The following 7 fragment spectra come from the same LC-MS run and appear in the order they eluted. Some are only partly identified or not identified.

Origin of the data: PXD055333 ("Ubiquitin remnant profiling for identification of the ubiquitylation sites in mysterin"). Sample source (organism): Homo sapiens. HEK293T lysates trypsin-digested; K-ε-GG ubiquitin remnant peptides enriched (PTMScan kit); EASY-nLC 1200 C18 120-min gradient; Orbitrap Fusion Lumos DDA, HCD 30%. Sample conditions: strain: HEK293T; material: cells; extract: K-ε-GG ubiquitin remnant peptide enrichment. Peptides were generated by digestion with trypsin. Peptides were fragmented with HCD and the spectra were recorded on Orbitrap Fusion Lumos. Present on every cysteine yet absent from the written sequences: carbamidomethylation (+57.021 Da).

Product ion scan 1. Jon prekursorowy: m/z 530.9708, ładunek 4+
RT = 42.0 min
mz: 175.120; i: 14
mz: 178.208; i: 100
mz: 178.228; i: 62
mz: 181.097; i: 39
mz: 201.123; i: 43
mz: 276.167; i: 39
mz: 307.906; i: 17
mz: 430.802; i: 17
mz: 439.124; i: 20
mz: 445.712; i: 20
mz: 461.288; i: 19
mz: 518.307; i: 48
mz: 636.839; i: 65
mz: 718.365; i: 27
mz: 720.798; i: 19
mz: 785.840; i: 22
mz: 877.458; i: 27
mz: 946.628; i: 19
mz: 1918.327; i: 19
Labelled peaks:
| m/z | ion |
|---|---|
| 175.120 | y1 +R |
| 276.167 | y2 +T |
| 518.307 | y3 +K(+114.04) |
| 720.798 | y10 2+ |
| 439.124 | b3 +YCD |
Rank 1: YCDLECSHTCNYK(+114.04)TR
Certainty: 0.90
Modifications: a diglycine remnant of ubiquitin on K13
Bond coverage: 5 of 14
Residues the ladder does not order: Y1-D3, L4-E5, C6-Y12

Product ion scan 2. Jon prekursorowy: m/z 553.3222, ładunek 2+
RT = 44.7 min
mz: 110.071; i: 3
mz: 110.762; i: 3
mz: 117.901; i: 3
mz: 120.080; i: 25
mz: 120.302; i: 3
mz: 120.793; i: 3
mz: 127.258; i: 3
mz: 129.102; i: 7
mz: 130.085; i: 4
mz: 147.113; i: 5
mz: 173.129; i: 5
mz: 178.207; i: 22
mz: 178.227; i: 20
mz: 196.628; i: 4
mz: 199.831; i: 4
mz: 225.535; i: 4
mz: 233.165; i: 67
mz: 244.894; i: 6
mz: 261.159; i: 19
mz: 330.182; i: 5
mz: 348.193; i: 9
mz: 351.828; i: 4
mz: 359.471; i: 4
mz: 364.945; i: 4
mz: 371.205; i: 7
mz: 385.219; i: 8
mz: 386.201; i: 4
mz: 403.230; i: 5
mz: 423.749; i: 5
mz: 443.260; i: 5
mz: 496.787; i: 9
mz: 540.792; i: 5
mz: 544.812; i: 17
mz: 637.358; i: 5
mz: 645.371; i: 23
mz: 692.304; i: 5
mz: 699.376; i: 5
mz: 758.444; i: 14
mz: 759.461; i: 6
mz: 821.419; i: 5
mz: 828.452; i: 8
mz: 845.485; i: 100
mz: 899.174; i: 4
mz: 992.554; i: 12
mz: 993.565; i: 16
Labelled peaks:
| m/z | ion |
|---|---|
| 147.113 | y1 +K |
| 403.230 | y3 +QQ |
| 645.371 | y4 +K(+114.04) |
| 758.444 | y5 +L |
| 845.485 | y6 +S |
| 992.554 | y7 +F |
| 496.787 | y7 2+ |
| 261.159 | b2 +LF |
| 348.193 | b3 +S |
| 129.102 | y1-H2O |
| 130.085 | y1-NH3 |
| 385.219 | y3-H2O |
| 386.201 | y3-NH3 |
| 828.452 | y6-NH3 |
| 330.182 | b3-H2O |
| 443.260 | b4-H2O |
| 233.165 | a2 |
| 544.812 | prec-NH3 2+ |
| 371.205 | internal-K(+114.04)Q |
| 120.080 | imm(F) |
Rank 1: LFSLK(+114.04)QQK
Certainty: 0.99
Modifications: a diglycine remnant of ubiquitin on K5
Bond coverage: 6 of 7
Residues the ladder does not order: none

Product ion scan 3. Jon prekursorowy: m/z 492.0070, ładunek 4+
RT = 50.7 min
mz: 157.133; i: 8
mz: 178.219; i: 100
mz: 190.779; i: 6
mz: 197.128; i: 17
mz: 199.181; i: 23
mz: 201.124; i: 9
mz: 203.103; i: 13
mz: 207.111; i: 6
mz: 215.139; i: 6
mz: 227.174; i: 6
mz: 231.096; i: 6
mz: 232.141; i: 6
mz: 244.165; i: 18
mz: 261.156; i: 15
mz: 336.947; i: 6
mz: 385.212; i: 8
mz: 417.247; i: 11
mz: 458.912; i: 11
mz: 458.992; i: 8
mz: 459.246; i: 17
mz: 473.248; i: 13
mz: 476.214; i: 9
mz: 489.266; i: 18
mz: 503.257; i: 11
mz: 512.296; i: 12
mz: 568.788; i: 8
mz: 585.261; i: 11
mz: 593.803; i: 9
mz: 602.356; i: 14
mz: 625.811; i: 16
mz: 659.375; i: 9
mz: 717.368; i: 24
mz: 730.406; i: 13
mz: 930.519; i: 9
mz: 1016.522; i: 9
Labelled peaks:
| m/z | ion |
|---|---|
| 261.156 | y2 +NK |
| 489.266 | y4 +DL |
| 602.356 | y5 +I |
| 717.368 | y6 +D |
| 1016.522 | y8 +GK(+114.04) |
Rank 1: QLIEAHEQGK(+114.04)DIDLNK
Certainty: 0.90
Modifications: a diglycine remnant of ubiquitin on K10
Bond coverage: 5 of 15
Residues the ladder does not order: Q1-Q8, G9-K10, D13-L14, N15-K16

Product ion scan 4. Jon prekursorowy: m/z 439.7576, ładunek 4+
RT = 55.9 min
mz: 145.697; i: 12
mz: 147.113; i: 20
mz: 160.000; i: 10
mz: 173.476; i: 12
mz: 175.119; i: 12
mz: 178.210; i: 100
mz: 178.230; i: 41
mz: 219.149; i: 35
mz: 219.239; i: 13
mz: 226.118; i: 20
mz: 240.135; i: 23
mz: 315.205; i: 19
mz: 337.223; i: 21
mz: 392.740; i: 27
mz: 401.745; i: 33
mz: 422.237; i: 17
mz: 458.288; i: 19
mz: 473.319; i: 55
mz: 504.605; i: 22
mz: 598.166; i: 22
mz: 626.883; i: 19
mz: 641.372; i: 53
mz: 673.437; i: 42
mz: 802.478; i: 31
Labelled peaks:
| m/z | ion |
|---|---|
| 175.119 | y1 +R |
| 473.319 | y4 +GLK |
| 673.437 | y6 +SI |
| 337.223 | y6 2+ |
| 802.478 | y7 +E |
| 401.745 | y7 2+ |
| 458.288 | y8 2+ +I |
| 392.740 | y7-H2O 2+ |
| 226.118 | b2-NH3 |
Rank 1: NKIENK(+114.04)IESIGLKR
Certainty: 0.75
Not ruled out: NK(+114.04)IENKIESIGLKR (prob. 0.10)
Localization is not certain.

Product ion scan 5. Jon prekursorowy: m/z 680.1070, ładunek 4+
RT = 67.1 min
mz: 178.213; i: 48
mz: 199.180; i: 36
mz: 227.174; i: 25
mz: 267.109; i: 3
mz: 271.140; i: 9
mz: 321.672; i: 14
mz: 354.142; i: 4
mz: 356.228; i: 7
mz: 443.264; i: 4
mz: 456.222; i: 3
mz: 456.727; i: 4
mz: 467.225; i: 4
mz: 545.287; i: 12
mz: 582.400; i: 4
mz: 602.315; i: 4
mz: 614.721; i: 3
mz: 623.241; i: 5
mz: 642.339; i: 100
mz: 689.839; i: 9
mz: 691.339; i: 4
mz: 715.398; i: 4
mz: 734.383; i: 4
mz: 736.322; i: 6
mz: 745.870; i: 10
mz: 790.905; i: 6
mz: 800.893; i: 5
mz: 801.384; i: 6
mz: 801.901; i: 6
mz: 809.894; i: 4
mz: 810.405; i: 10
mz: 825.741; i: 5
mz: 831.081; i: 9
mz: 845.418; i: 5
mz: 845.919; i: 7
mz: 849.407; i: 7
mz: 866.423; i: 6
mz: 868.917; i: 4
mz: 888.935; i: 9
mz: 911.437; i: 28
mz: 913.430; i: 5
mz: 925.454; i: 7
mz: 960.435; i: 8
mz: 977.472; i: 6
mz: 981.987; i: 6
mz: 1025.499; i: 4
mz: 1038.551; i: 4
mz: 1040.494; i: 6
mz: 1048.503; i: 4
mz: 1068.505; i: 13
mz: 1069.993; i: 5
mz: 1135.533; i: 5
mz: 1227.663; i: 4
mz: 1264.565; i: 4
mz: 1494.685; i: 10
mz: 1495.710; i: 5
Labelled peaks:
| m/z | ion |
|---|---|
| 545.287 | y4 |
| 642.339 | y5 +P |
| 321.672 | y5 2+ |
| 911.437 | y8 +PGD |
| 456.222 | y8 2+ |
| 1264.565 | y11 +SHE |
| 745.870 | y13 2+ +LL |
| 809.894 | y14 2+ +Q |
| 845.418 | y15 2+ +A |
| 888.935 | y16 2+ +S |
| 1068.505 | y20 2+ |
| 831.081 | y22 3+ +LK(+114.04) |
| 227.174 | b2 +LL |
| 582.400 | b4 +LK(+114.04) |
| 1227.663 | b11 |
| 800.893 | y14-H2O 2+ |
| 801.384 | y14-NH3 2+ |
| 199.180 | a2 |
| 267.109 | internal-HE |
| 354.142 | internal-SHE |
| 356.228 | internal-LK(+114.04) |
| 467.225 | internal-LSHE |
| 456.727 | y8 2+ isotope |
| 845.919 | y15 2+ isotope |
Rank 1: LLLK(+114.04)SSGQSAQLLSHEPGDPPCLR
Certainty: 0.90
Modifications: a diglycine remnant of ubiquitin on K4
Bond coverage: 10 of 23
Residues the ladder does not order: L3-K4, S5-Q8, S14-E16, P17-D19, P21-R24

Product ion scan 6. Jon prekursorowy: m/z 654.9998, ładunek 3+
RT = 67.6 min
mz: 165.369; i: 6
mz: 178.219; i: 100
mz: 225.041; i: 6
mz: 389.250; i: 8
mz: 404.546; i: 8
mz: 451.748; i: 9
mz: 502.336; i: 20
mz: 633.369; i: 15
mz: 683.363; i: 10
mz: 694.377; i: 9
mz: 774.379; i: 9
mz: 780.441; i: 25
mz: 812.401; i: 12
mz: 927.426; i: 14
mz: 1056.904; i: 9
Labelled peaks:
| m/z | ion |
|---|---|
| 389.250 | y2 +K(+114.04)K |
| 502.336 | y3 +L |
| 633.369 | y4 +M |
| 780.441 | y5 +F |
| 683.363 | b6 |
| 812.401 | b7 +E |
| 927.426 | b8 +D |
Rank 1: IPETLEEDQQFMLK(+114.04)K
Certainty: 0.95
Modifications: a diglycine remnant of ubiquitin on K14
Bond coverage: 7 of 14
Residues the ladder does not order: I1-E6, K14-K15

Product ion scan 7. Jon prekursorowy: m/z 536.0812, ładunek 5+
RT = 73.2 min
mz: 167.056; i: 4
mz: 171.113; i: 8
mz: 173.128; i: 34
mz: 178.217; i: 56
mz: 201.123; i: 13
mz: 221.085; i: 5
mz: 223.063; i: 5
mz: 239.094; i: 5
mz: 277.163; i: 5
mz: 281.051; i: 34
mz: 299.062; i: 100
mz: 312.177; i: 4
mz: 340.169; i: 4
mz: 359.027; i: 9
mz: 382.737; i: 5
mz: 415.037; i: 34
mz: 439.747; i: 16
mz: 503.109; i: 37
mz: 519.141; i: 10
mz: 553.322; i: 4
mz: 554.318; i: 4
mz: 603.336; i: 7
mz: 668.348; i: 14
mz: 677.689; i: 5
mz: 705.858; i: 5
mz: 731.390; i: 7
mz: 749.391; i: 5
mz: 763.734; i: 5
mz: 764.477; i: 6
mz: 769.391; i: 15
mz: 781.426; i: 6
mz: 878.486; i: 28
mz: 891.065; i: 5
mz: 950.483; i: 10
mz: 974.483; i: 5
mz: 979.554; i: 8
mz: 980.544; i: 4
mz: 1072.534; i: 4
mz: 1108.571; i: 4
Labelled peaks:
| m/z | ion |
|---|---|
| 312.177 | y2 +HR |
| 553.322 | y4 +LQ |
| 277.163 | y4 2+ |
| 668.348 | y5 +D |
| 781.426 | y6 +L |
| 878.486 | y7 +P |
| 439.747 | y7 2+ |
| 1108.571 | y9 +ET |
| 749.391 | y11 2+ +FK(+114.04) |
| 950.483 | y15 2+ |
| 769.391 | y18 3+ +YDK |
| 171.113 | b2 +AV |
Rank 1: AVTVYDKPASFFK(+114.04)ETPLDLQHR
Certainty: 0.85
Modifications: a diglycine remnant of ubiquitin on K13
Bond coverage: 10 of 21
Residues the ladder does not order: A1-V2, T3-V4, Y5-K7, P8-F11, F12-K13, E14-T15, L19-Q20, H21-R22